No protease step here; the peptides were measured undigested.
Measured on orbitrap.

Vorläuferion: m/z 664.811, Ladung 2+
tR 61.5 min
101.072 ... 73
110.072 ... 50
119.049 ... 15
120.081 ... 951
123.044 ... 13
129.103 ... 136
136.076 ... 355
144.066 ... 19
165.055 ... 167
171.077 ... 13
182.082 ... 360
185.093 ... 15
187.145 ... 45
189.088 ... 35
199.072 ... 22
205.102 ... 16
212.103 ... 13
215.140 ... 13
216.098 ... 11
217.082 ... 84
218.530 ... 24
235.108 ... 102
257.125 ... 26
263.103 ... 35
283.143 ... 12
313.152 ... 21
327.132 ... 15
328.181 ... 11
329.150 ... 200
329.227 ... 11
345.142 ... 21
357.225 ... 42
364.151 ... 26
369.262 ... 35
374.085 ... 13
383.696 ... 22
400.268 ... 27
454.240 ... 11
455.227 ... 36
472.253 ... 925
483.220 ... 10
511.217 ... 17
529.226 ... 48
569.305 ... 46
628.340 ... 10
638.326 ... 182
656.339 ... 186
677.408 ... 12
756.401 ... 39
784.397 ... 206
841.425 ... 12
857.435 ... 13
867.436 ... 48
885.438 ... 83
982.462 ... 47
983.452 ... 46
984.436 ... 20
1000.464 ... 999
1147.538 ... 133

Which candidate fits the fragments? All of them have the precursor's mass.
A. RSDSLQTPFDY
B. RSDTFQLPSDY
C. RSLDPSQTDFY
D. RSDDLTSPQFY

C, namely RSLDPSQTDFY.

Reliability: very strong, 99%
Peaks accounted for: b(9) 1000.464; imm(F) 120.081; b(4) 472.253; y(1) 182.082; imm(Y) 136.076; b(7) 784.397; y(2) 329.150; b(6) 656.339; b(6)-H2O 638.326; b(10) 1147.538; internal-DF-CO 235.108; internal-TD 217.082; b(8) 885.438; imm(Q) 101.072; internal-PSQTD 529.226; b(8)-H2O 867.436; b(9)-H2O 982.462; b(5) 569.305; b(9)-NH3 983.452; b(3) 357.225; a(7) 756.401; b(4)-NH3 455.227; internal-TD-CO 189.088; internal-DF 263.103; internal-TDF 364.151; internal-TD-H2O 199.072; b(7)-H2O(2+) 383.696; internal-QTD 345.142; internal-PSQ 313.152; internal-PS 185.093; internal-QTD-H2O 327.132; b(4)-H2O 454.240; internal-SQ 216.098; a(3) 329.227; a(6) 628.340